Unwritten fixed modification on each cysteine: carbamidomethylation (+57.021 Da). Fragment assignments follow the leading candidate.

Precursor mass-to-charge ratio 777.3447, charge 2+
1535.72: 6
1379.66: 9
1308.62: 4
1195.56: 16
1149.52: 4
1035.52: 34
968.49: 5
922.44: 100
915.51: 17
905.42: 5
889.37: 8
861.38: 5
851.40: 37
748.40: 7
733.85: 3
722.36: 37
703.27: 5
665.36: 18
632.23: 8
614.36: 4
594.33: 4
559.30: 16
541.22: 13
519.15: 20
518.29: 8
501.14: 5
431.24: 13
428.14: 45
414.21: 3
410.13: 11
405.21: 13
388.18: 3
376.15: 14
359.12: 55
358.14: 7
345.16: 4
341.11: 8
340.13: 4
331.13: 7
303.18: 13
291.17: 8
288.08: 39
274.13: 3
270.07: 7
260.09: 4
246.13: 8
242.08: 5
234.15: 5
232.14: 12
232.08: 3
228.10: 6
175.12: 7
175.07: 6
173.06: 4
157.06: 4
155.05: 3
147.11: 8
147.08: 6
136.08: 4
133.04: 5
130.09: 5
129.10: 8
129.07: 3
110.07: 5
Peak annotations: [(922.44, "y8+"), (359.12, "b4+"), (288.08, "b3+"), (722.36, "y6+"), (851.40, "y7+"), (1035.52, "y9+"), (519.15, "b5+"), (1195.56, "y10+"), (559.30, "y5+"), (431.24, "y4+"), (303.18, "y3+"), (232.14, "y2+"), (632.23, "b6+"), (341.11, "b4-H2O+"), (270.07, "b3-H2O+"), (175.12, "y1+"), (331.13, "a4+"), (133.04, "imm C(cam)"), (703.27, "b7+"), (905.42, "y8-NH3+"), (501.14, "b5-H2O+"), (345.16, "int(ACI)"), (260.09, "a3+"), (173.06, "b2+"), (136.08, "imm Y"), (414.21, "y4-NH3+"), (232.08, "int(AC)"), (155.05, "b2-H2O+"), (129.07, "int(AG)")]
Putative peptide: [+27.9949]-SGDACIAEYQQAGR [moderate] / S[+27.9949]GDACIAEYQQAGR [very low]
The site of the modification is ambiguous.
Protein's organism: Escherichia coli | Neutral mass: 1552.675 Da

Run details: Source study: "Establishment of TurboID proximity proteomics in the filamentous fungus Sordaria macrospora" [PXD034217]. Sample origin: Sordaria macrospora. Conditions of this sample: material: mycelium; medium: Sordaria Westergaard's medium with 50 nM biotin and 40 mg/L arginine; time: 4 days growth; treatment: biotin boost 10 µM, 30 min; extract: biotin affinity purification (Strep-Tactin). Protein cleavage by trypsin. Instrument used: Q Exactive HF. Multiply charged fragments may be listed at their singly charged m/z, since the data were charge-deconvoluted.